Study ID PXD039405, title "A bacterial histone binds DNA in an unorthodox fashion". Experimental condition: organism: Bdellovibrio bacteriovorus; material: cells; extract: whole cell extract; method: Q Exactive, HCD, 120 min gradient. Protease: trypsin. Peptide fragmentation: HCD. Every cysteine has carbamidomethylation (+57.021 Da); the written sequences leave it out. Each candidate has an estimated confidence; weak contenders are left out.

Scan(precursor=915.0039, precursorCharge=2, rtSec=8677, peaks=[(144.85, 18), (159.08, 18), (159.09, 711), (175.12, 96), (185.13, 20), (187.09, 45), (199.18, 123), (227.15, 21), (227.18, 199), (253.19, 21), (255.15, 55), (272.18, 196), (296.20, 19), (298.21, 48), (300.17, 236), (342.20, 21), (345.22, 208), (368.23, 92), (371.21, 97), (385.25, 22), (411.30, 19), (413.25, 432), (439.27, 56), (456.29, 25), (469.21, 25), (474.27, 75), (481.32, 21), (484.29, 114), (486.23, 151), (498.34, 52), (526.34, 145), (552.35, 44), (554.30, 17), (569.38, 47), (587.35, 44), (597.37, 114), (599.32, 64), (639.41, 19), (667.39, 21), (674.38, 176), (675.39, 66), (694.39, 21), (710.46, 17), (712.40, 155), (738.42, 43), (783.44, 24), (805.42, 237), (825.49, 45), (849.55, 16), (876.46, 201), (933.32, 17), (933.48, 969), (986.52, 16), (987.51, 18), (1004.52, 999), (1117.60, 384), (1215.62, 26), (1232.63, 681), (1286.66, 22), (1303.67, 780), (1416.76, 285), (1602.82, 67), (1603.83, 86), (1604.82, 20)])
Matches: {"LLWLADLAGAMSLEGLR": 0.70, "LLWLADIAGAMSLEGLR": 0.25}
Observed mass: 1827.993 Da
Peak identities under the best match: 1004.52 y10, 933.48 y9, 1303.67 y13, 159.09 immonium W, 1232.63 y12, 413.25 b3, 1117.60 y11, 1416.76 y14, 805.42 y7, 300.17 internal LW, 345.22 y3, 876.46 y8, 227.18 b2, 272.18 internal LW-CO, 674.38 y6, 712.40 b6, 486.23 internal WLAD, 526.34 b4, 199.18 a2, 484.29 internal LWLA, 597.37 b5, 371.21 internal WLA, 175.12 y1, 1603.83 y15 13C, 474.27 y4, 1602.82 y15, 825.49 b7, 587.35 y5, 694.39 b6-H2O, 185.13 internal LA, 986.52 y10-H2O